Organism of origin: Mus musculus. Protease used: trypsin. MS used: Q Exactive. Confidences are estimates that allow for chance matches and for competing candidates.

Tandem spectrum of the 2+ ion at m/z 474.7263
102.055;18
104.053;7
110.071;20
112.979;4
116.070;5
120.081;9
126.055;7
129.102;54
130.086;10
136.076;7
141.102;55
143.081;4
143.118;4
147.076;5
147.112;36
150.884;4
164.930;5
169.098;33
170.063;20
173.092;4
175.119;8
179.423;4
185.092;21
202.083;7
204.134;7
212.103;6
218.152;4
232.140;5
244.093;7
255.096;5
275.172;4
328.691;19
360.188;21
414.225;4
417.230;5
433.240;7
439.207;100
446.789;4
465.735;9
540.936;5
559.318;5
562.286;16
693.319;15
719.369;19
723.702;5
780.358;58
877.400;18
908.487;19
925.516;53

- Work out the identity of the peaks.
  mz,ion
147.112,y1 +K
204.134,y2 +G
275.172,y3 +A
433.240,y5 +GT
562.286,y6 +E
693.319,y7 +M
780.358,y8 +S
877.400,y9 +P
439.207,y9++
169.098,b2 +AP
129.102,y1-H2O
130.086,y1-NH3
141.102,a2
173.092,int. TA
185.092,int. PS
102.055,imm(E)
104.053,imm(M)

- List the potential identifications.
  APSMEGTAGK
How sure: 0.99

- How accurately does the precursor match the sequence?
  The deviation from the calculated m/z of 474.7264 is -0.2 ppm.

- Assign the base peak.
  Identity of m/z 439.207: y9++ - the last 9 residues (PSMEGTAGK), charge 2+.

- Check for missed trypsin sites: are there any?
  No.

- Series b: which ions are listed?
  b2.